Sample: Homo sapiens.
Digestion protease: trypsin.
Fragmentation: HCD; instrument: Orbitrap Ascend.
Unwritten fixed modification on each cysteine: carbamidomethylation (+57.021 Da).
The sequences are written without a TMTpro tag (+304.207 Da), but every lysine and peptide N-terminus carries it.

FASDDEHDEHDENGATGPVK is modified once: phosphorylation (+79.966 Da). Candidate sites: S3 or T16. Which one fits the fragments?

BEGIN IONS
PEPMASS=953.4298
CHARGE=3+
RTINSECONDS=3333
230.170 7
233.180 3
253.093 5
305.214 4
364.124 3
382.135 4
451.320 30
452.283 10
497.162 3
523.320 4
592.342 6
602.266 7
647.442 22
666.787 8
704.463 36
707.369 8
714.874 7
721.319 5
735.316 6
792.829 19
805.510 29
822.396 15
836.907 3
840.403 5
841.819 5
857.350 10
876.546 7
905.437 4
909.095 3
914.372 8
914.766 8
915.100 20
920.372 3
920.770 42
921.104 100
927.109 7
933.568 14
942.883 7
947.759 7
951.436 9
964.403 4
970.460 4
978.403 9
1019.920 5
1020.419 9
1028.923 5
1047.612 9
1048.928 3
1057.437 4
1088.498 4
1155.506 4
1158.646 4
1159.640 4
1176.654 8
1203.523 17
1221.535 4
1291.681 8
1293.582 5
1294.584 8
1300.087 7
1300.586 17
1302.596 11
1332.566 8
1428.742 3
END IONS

The modification is located at S3, i.e. FAS[+79.9663]DDEHDEHDENGATGPVK. Ion(s) y5 at 805.510, y7 at 933.568 and y8 at 1047.612: match for S3, no match for T16.

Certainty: 99%
Fragment matches:
mz,ion
253.09,internal-HD
305.21,intact tag
364.12,internal-DEH-H2O
382.14,internal-DEH
451.32,y1
452.28,b1
497.16,internal-DDEH
523.32,b2
592.34,b3-H3PO4
602.27,b8-H3PO4 2+
647.44,y3
666.79,b9-H3PO4 2+
704.46,y4
707.37,b4-H3PO4
714.87,y11 2+
735.32,b10-H3PO4 2+
792.83,b11-H3PO4 2+
805.51,y5
822.40,b5-H3PO4
836.91,y13 2+
841.82,b11 2+
857.35,b12-H3PO4 2+
876.55,y6
905.44,y14 2+
914.37,b13-H3PO4 2+
920.37,b5
920.77,precursor-H3PO4 3+
921.10,precursor-H3PO4 3+ isotope
933.57,y7
942.88,b14-H3PO4 2+
947.76,precursor-NH3 3+
951.44,b6-H3PO4
978.40,b15-H3PO4 2+
1028.92,b16-H3PO4 2+
1047.61,y8
1057.44,b17-H3PO4 2+
1088.50,b7-H3PO4
1155.51,b19-H3PO4 2+
1158.65,y9-H2O
1159.64,y9-H2O isotope
1176.65,y9
1203.52,b8-H3PO4
1291.68,y10
1332.57,b9-H3PO4
1428.74,y11